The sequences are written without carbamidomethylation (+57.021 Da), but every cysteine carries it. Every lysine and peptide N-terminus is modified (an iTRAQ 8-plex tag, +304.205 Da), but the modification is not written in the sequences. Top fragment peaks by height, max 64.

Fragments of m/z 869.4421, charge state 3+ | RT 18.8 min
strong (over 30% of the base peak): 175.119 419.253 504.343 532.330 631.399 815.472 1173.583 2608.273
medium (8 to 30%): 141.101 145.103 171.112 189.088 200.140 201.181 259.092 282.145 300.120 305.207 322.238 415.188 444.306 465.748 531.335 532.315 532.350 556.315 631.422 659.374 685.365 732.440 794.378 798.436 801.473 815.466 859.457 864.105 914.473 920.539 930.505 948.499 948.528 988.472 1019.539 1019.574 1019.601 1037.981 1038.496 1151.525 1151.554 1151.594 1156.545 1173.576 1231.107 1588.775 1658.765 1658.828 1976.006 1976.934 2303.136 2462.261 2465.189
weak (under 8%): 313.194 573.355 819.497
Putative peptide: NIVTSEAPTTDNEDLEELRR
Confidence: confident
Other contenders: none
Elemental formula: C101[13C]7H180N31[15N]O42
Matched intensity: 55%
Bonds covered: 12 of 19
Protein match: Ubiquitin-like modifier-activating enzyme 5 (Ahy_B09g094609, A0A444XBY6)
Order not shown by the fragments: T4-S5, P8-D11, N12-E13, L15-E16, L18-R19
Fragment assignments: 175.119 is y1; 444.306 is y3; 573.355 is y4; 815.472 is y6; 930.505 is y7; 465.748 is y7^2; 1173.583 is y9; 794.378 is y13^2; 1658.828 is y14; 988.472 is y17^2; 1037.981 is y18^2; 419.253 is b1; 532.330 is b2; 631.399 is b3; 819.497 is b5; 948.528 is b6; 1019.574 is b7; 556.315 is y4-NH3; 685.365 is y5-NH3; 798.436 is y6-NH3; 1156.545 is y9-NH3; 801.473 is b5-H2O; 504.343 is a2; 920.539 is a6; 189.088 is int TS; 259.092 is int EE

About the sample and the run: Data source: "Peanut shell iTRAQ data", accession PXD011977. Sample from Arachis hypogaea. Sample conditions: run type: fraction series; material: shell; extract: high-pH reversed-phase peptide fraction; itraq channels: mixed treatment conditions. Cleavage enzyme: trypsin. Data acquired on TripleTOF 5600.